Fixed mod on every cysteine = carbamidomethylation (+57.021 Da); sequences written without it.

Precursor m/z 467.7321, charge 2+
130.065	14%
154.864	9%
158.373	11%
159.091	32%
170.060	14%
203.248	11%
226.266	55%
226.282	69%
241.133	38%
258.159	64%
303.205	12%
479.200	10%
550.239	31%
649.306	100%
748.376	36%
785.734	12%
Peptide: WVVASCGR [99%]
Molecular formula: C40H63N13O11S | Bonds covered: 4 of 7 | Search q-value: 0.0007 | Source protein: Uncharacterized protein (CHLRE_16g657550v5, A0A2K3CTA4) | Protein positions: 512-519 | Order not shown by the fragments: S5-R8
Fragment matches: immonium W = 159.091; a(2) = 258.159; y(4) = 479.200; y(5) = 550.239; y(6) = 649.306; y(7) = 748.376

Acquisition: Species listed for the study: Synechocystis sp. PCC 6803 and Chlamydomonas reinhardtii. Sample conditions: extract: co-immunoprecipitation eluate, in-gel trypsin digest. Peptides were generated by digestion with trypsin. MS/MS fragmentation: HCD.